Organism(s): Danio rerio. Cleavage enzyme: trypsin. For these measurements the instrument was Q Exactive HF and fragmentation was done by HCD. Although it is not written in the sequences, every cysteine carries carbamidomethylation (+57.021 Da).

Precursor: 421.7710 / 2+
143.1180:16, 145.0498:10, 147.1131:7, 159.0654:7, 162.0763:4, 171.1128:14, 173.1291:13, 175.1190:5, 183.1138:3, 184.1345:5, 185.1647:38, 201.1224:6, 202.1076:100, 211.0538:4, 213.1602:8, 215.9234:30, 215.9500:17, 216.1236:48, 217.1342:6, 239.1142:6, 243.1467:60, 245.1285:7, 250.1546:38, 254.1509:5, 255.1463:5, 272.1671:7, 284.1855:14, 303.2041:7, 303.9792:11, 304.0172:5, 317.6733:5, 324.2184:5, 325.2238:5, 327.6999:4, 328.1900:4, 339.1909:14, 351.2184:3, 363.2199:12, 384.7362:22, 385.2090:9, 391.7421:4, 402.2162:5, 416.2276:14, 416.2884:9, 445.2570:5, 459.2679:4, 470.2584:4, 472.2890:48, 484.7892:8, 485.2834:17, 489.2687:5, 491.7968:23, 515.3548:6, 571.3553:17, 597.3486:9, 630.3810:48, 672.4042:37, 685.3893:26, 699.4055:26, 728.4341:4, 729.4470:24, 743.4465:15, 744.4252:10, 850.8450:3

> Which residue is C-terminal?
Lysine, written K.

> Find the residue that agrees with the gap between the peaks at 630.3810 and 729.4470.
Observed difference: 99.0660. Matching residue: valine (V). Residue mass: 99.0684.

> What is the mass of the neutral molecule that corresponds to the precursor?
Neutral mass = 2 × (m/z − 1.00728) = 841.527 Da.

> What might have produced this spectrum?
IVDVLGVK (prob. 99%)

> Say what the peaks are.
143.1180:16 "?", 145.0498:10 "?", 147.1131:7 "y1", 159.0654:7 "?", 162.0763:4 "?", 171.1128:14 "?", 173.1291:13 "?", 175.1190:5 "?", 183.1138:3 "?", 184.1345:5 "?", 185.1647:38 "a2", 201.1224:6 "?", 202.1076:100 "?", 211.0538:4 "?", 213.1602:8 "b2", 215.9234:30 "?", 215.9500:17 "?", 216.1236:48 "?", 217.1342:6 "?", 239.1142:6 "?", 243.1467:60 "?", 245.1285:7 "?", 250.1546:38 "?", 254.1509:5 "?", 255.1463:5 "?", 272.1671:7 "?", 284.1855:14 "?", 303.2041:7 "y3", 303.9792:11 "?", 304.0172:5 "?", 317.6733:5 "?", 324.2184:5 "?", 325.2238:5 "?", 327.6999:4 "?", 328.1900:4 "b3", 339.1909:14 "?", 351.2184:3 "?", 363.2199:12 "?", 384.7362:22 "?", 385.2090:9 "?", 391.7421:4 "?", 402.2162:5 "?", 416.2276:14 "?", 416.2884:9 "y4", 445.2570:5 "?", 459.2679:4 "?", 470.2584:4 "?", 472.2890:48 "?", 484.7892:8 "?", 485.2834:17 "?", 489.2687:5 "?", 491.7968:23 "?", 515.3548:6 "y5", 571.3553:17 "?", 597.3486:9 "?", 630.3810:48 "y6", 672.4042:37 "?", 685.3893:26 "?", 699.4055:26 "?", 728.4341:4 "?", 729.4470:24 "y7", 743.4465:15 "?", 744.4252:10 "?", 850.8450:3 "?"
Another precursor seems to contribute: VATVSLPR, 2+, precursor 421.76. Ions: b2 171.1128, y1 175.1190, y4 472.2890, y5 571.3553, y6 672.4042, y7 743.4465